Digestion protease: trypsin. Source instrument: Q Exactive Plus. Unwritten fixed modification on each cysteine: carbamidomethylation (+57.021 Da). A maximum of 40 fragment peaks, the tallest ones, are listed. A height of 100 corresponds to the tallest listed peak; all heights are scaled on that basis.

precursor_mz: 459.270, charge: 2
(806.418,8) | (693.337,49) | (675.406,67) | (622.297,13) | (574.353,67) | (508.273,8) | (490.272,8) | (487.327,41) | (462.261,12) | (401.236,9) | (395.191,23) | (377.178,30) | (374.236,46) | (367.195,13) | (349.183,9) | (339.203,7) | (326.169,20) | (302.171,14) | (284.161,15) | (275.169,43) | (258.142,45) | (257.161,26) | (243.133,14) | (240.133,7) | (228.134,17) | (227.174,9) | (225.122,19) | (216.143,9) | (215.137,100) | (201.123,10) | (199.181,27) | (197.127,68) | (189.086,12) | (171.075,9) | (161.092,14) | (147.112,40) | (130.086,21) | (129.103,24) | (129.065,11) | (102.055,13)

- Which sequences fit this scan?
  1. ELTSLVQK: 99%

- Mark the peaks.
  215.137,a2
574.353,y5
675.406,y6
374.236,y3
258.142,y2-NH3
275.169,y2
487.327,y4
147.112,y1
257.161,y2-H2O
129.103,y1-H2O
130.086,y1-NH3
326.169,b3-H2O
225.122,b2-H2O
228.134,VQ internal
284.161,LTS-H2O internal
243.133,b2
161.092,TS-CO internal
302.171,LTS internal
102.055,a1
189.086,TS internal
201.123,SL internal
401.236,TSLV internal
171.075,TS-H2O internal